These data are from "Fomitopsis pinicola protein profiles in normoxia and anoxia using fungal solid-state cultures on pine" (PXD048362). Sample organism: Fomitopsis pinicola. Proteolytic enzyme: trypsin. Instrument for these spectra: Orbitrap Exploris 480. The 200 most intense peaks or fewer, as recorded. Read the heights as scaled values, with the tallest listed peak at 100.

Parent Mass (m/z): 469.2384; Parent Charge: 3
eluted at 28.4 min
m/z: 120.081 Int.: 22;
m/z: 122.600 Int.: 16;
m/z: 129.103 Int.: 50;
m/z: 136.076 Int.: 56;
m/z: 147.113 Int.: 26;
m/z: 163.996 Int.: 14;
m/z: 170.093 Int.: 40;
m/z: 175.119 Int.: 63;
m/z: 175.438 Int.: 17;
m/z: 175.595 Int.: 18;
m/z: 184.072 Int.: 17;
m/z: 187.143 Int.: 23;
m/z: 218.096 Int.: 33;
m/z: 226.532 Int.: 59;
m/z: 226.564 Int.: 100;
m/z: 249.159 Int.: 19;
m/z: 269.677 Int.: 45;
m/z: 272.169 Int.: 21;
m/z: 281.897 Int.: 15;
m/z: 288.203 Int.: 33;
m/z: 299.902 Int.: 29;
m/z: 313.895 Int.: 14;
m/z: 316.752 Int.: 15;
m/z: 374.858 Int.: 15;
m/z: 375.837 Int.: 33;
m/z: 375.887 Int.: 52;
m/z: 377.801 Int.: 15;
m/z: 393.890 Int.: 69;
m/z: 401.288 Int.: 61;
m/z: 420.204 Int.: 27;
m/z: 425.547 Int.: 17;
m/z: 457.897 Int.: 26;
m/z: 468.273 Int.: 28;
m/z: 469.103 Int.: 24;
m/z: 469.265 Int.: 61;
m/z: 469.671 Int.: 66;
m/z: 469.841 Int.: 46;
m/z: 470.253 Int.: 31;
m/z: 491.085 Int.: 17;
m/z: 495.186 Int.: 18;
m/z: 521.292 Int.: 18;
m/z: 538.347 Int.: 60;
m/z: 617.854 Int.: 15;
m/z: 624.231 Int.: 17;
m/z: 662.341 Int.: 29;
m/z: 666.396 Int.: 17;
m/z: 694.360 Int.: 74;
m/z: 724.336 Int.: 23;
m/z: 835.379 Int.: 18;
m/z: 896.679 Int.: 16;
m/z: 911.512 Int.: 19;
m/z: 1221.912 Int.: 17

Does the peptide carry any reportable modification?
The answer is no.

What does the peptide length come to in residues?
Residues: 11.

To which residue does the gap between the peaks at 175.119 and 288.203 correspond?
gap=113.084; residue=leucine or isoleucine (L/I); residue mass=113.084

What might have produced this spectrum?
NNHEEMLHIIR (confident)

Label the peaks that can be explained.
y1 +R = 175.119; y2 +I = 288.203; y3 +I = 401.288; y4 +H = 538.347; y4^2 = 269.677; y7 +EML = 911.512; b5 = 624.231

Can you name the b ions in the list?
b5.

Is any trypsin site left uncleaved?
Zero.

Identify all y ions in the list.
y1, y2, y3, y4 and y7.

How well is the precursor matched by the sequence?
Referenced to the computed m/z of 469.2383, the error is +0.1 ppm.